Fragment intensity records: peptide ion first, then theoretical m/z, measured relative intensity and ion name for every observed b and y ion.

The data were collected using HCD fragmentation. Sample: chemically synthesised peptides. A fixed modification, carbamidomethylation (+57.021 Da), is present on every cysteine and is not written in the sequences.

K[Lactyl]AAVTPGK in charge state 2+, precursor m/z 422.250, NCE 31
147.113 183 y1
204.134 121 y2
251.155 19 y5++
272.160 358 b2
301.187 999 y3
343.198 400 b3
402.235 280 y4
442.266 63 b4
501.303 180 y5
543.314 65 b5
572.340 607 y6
643.377 381 y7
697.388 7 b7

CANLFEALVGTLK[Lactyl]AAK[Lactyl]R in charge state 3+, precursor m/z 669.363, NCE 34
175.119 477 y1
359.216 75 y5++
375.235 187 y2
415.758 104 y6++
446.272 333 y3
517.309 906 y4
717.425 870 y5
830.509 279 y6
931.557 267 y7
988.579 999 y8
1087.647 113 y9

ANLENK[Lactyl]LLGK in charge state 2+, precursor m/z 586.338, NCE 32
147.113 999 y1
186.087 358 b2
204.134 347 y2
299.171 120 b3
317.218 173 y3
428.214 76 b4
430.302 149 y4
484.774 22 b8++
493.798 20 y8++
630.419 24 y5
744.461 251 y6
855.457 61 b7
873.504 193 y7
986.588 101 y8

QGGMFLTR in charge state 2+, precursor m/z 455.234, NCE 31
175.119 924 y1
186.087 110 b2
243.109 60 b3
268.663 30 y4++
276.167 638 y2
334.183 73 y5++
374.149 16 b4
389.251 601 y3
536.319 999 y4
667.360 179 y5
724.381 398 y6
735.349 18 b7
781.403 297 y7

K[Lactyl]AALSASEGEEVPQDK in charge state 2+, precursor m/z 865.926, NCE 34
147.113 18 y1
262.140 70 y2
272.160 250 b2
343.198 705 b3
390.198 30 y3
456.282 51 b4
487.251 999 y4
543.314 19 b5
586.320 95 y5
614.351 12 b6
715.362 38 y6
844.405 19 y7
901.426 90 y8
1030.469 50 y9
1117.501 136 y10
1145.532 22 b11
1188.538 99 y11
1244.600 13 b12
1275.570 198 y12
1388.654 108 y13
1459.691 93 y14
1530.728 29 y15

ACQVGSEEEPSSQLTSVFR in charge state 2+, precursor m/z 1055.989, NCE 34
175.119 384 y1
232.075 359 b2
360.134 697 b3
459.202 159 b4
508.288 130 y4
609.336 122 y5
1121.595 999 y10
1250.638 168 y11
1379.680 217 y12
1652.776 288 y15

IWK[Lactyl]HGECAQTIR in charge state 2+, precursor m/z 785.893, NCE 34
175.119 999 y1
300.171 506 b2
500.287 270 b3
934.441 381 y8

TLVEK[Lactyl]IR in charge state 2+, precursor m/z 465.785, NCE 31
175.119 127 y1
215.139 456 b2
288.203 59 y2
309.184 7 y4++
314.207 42 b3
322.187 4 b5++
358.719 55 y5++
378.729 2 b6++
415.261 12 y6++
443.250 13 b4
488.319 134 y3
617.362 448 y4
643.366 21 b5
716.430 999 y5
756.450 2 b6
829.514 37 y6

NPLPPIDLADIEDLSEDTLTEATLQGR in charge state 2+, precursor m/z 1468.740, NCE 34
175.119 337 y1
212.103 646 b2
325.187 999 b3
473.283 235 y4
645.368 261 y6
774.410 294 y7
1089.590 638 y10
1204.617 264 y11
1306.651 573 y24++
1420.691 299 y13
1533.776 322 y14
1777.845 449 y16

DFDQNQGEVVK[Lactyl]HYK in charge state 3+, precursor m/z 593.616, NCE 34
147.113 232 y1
263.103 473 b2
310.176 380 y2
324.179 20 y4++
373.713 80 y5++
378.130 144 b3
423.248 109 y6++
447.235 653 y3
506.188 31 b4
516.280 109 y8++
580.309 59 y9++
637.330 199 y10++
647.351 791 y4
701.360 22 y11++
746.420 689 y5
758.873 238 y12++
805.311 21 b7
845.488 528 y6
974.531 205 y7
1031.552 999 y8
1159.611 146 y9
1273.654 185 y10

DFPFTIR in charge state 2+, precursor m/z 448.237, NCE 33
175.119 211 y1
263.103 47 b2
288.203 43 y2
317.190 342 y5++
389.251 464 y3
536.319 747 y4
633.372 999 y5

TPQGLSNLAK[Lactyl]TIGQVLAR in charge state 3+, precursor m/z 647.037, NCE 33
175.119 226 y1
199.108 144 b2
246.156 192 y2
586.367 145 y5
643.389 999 y6
756.473 420 y7
811.431 392 b8
857.520 751 y8
882.468 258 b9
1057.636 220 y9

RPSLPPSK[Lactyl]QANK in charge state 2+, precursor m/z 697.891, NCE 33
147.113 715 y1
261.156 576 y2
332.193 737 y3
454.277 999 b4
567.817 364 b10++
935.531 652 b8
941.505 823 y8
1063.589 760 b9
1134.627 724 b10
1248.670 267 b11

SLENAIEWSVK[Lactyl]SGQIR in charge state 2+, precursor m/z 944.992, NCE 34
175.119 338 y1
201.123 188 b2
288.203 74 y2
330.166 91 b3
444.209 67 b4
473.283 122 y4
515.246 327 b5
560.315 317 y5
628.330 42 b6
760.431 364 y6
859.500 242 y7
946.532 714 y8
1132.611 908 y9
1261.654 999 y10
1374.738 492 y11
1445.775 170 y12
1559.818 76 y13